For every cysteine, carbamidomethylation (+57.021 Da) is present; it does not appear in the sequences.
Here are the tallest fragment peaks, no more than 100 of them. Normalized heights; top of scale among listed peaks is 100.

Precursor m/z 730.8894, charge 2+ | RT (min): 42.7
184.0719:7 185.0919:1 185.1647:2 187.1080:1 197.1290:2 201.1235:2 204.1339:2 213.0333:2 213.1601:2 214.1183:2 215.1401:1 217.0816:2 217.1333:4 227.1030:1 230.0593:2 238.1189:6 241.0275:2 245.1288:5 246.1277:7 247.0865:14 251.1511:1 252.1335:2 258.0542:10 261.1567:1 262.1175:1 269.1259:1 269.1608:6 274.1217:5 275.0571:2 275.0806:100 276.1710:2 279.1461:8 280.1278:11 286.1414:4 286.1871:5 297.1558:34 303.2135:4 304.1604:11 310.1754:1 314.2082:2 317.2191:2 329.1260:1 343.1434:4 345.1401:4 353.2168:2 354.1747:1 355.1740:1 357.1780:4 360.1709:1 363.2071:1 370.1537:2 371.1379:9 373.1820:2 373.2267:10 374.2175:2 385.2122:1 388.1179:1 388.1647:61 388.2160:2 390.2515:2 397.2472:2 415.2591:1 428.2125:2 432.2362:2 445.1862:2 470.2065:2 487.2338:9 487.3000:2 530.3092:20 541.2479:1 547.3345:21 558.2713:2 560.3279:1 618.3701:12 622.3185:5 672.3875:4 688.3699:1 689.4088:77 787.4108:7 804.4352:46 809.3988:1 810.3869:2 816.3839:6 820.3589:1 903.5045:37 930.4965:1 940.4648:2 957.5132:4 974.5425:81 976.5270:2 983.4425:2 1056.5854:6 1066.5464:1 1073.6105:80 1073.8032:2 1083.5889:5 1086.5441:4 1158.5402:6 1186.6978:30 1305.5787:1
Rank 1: NCIVAVDAAPFKR
Certainty: 99%
Runners-up: none found
PTMs: only the fixed ones
Chemical formula: C64H105N19O18S
Calculated mass: 1459.7606 Da
Error: +2.5 ppm
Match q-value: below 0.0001
Source protein: 40S ribosomal protein S8 (LMXM_24_2070, E9AX53)
Position in protein: 99-111
Order not shown by the fragments: N1-C2, P10-F11, K12-R13
Identified fragments:
| m/z | ion |
|---|---|
| 185.1647 | int IV-28 |
| 213.1601 | int IV |
| 217.1333 | int PF-28 |
| 245.1288 | int PF |
| 246.1277 | int CI-28 |
| 247.0865 | a(2) |
| 258.0542 | b(2)-17 |
| 274.1217 | int CI |
| 275.0806 | b(2) |
| 276.1710 | int FK |
| 286.1414 | int AVD |
| 286.1871 | y(2)-17 |
| 303.2135 | y(2) |
| 357.1780 | int AVDA |
| 360.1709 | a(3) |
| 370.1537 | b(3)-18 |
| 371.1379 | b(3)-17 |
| 388.1647 | b(3) |
| 470.2065 | b(4)-17 |
| 487.2338 | b(4) |
| 530.3092 | y(4)-17 |
| 541.2479 | b(5)-17 |
| 547.3345 | y(4) |
| 558.2713 | b(5) |
| 618.3701 | y(5) |
| 672.3875 | y(6)-17 |
| 689.4088 | y(6) |
| 787.4108 | y(7)-17 |
| 804.4352 | y(7) |
| 903.5045 | y(8) |
| 957.5132 | y(9)-17 |
| 974.5425 | y(9) |
| 1056.5854 | y(10)-17 |
| 1073.6105 | y(10) |
| 1186.6978 | y(11) |

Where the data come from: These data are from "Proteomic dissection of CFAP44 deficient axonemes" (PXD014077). Taxon: Leishmania mexicana MHOM/GT/2001/U1103. Sample details: strain: MHOM/GT/2001/U1103 Cas9 T7; material: flagellar skeletons (axonemes) of promastigotes; genotype: parental (Cas9 T7); extract: detergent- and salt-insoluble flagellar skeleton fraction. The sample was digested using trypsin. The measurements used Q Exactive as the mass spectrometer and HCD for fragmentation.